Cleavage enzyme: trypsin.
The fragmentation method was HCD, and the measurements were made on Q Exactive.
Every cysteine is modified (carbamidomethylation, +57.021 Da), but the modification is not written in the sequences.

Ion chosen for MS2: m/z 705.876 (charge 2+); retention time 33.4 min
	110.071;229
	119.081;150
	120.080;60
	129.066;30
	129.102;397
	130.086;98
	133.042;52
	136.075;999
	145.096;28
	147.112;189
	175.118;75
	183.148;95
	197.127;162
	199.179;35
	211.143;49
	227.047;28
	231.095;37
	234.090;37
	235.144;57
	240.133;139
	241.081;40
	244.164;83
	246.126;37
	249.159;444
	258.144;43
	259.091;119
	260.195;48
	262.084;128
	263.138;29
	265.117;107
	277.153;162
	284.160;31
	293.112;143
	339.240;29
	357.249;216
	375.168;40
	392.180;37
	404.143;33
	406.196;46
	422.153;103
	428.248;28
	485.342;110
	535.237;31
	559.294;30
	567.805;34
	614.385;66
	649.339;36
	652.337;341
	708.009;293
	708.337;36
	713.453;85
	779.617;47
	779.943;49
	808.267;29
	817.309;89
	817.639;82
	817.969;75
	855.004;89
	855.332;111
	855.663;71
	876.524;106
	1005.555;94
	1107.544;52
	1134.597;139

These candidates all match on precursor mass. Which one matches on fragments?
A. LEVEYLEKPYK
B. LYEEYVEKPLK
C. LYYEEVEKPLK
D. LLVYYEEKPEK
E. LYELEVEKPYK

B (LYEEYVEKPLK).

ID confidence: 0.99
Interpreted peaks: y1-H2O 129.102, y1-NH3 130.086, imm. Y 136.075, y1 147.112, int(PL-CO) 183.148, int(PL) 211.143, int(EE-CO) 231.095, int(YV-CO) 235.144, int(EK-H2O) 240.133, int(EE-H2O) 241.081, a2 249.159, int(EK) 258.144, int(EE) 259.091, y2 260.195, int(YV) 263.138, int(YE-CO) 265.117, b2 277.153, int(YE) 293.112, y3-H2O 339.240, y3 357.249, int(EYV) 392.180, int(YEE-H2O) 404.143, b3 406.196, int(YEE) 422.153, y4 485.342, b4 535.237, y9-NH3 2+ 559.294, y9 2+ 567.805, y5 614.385, y10 2+ 649.339, y6 713.453, y7 876.524, y8 1005.555, y9 1134.597